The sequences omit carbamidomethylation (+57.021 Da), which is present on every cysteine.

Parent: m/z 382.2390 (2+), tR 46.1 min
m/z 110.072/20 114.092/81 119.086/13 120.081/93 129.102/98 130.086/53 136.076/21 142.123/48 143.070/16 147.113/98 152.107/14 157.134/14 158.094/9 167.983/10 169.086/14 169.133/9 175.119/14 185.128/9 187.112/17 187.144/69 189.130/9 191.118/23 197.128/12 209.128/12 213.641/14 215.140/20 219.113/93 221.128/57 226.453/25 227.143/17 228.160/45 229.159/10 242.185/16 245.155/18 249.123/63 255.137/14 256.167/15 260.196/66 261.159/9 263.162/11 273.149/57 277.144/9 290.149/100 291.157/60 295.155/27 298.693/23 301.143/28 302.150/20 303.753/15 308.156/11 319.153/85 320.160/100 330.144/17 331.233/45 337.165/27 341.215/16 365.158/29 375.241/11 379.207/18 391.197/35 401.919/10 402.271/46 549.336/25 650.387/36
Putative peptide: ITFAALK
Match probability: 0.99
PTMs: none
Error: -0.7 ppm
Cleavages seen: 6 of 6
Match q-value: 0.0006
Protein match: Acetyl-CoA carboxylase, isoform A (Acc, A1Z784)
Protein positions: 1472-1478
Species: Drosophila melanogaster
Precursor neutral mass: 762.463 Da
Order not fixed by the main ion series: none
Fragment matches: 120.081 is imm. F | 129.102 is y1-18 | 130.086 is y1-17 | 147.113 is y1 | 187.144 is a2 | 197.128 is b2-18 | 215.140 is b2 | 242.185 is y2-18 | 256.167 is internal AAL | 260.196 is y2 | 290.149 is internal FAA | 302.150 is internal TFA-18 | 320.160 is internal TFA | 331.233 is y3 | 391.197 is internal TFAA | 402.271 is y4 | 549.336 is y5 | 650.387 is y6

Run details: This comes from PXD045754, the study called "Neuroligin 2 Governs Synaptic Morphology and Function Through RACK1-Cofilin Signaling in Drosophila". Sampled organism(s): Drosophila melanogaster. Sample conditions: extract: affinity pull-down. Protein digestion was performed with trypsin. Precursors were fragmented using HCD; instrument: Q Exactive.